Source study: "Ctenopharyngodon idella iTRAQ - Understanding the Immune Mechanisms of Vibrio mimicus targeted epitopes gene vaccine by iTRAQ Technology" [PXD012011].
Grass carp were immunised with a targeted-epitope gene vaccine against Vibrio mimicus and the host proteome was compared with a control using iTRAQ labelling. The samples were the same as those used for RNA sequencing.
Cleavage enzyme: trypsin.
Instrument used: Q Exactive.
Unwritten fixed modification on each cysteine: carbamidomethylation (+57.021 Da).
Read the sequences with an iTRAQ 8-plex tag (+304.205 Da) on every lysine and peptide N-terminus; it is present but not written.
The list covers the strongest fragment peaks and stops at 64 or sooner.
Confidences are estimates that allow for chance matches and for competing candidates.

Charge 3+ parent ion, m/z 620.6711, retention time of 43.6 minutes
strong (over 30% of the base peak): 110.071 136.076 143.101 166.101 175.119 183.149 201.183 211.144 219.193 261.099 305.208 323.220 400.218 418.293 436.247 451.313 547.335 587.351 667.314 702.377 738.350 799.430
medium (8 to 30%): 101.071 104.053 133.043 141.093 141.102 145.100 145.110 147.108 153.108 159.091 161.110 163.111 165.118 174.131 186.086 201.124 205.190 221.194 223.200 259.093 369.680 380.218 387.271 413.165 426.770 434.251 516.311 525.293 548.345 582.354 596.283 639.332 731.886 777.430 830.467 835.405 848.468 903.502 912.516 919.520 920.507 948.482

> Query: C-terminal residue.
Arginine (R).

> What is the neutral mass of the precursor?
(m/z − 1.00728) × 3 = 1858.991 Da.

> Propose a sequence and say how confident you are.
1. MCAAPIIPN[Deamidated]AEIVR (confidence 99%)

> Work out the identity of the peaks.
[(175.119, "y1"), (387.271, "y3"), (516.311, "y4"), (587.351, "y5"), (702.377, "y6"), (799.430, "y7"), (400.218, "y7²⁺"), (912.516, "y8"), (436.247, "b1"), (596.283, "b2"), (667.314, "b3"), (738.350, "b4"), (835.405, "b5"), (948.482, "b6"), (639.332, "a3"), (413.165, "internal PN[Deamidated]AE"), (104.053, "M immonium"), (133.043, "C(cam) immonium")]

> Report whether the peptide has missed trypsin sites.
No site was missed.

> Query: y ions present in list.
y1, y3, y4, y5, y6, y7 and y8.

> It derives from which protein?
Putative complement factor h (FH, A0A3Q9U4I2), residues 383 to 396.

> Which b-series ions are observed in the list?
b1, b2, b3, b4, b5 and b6.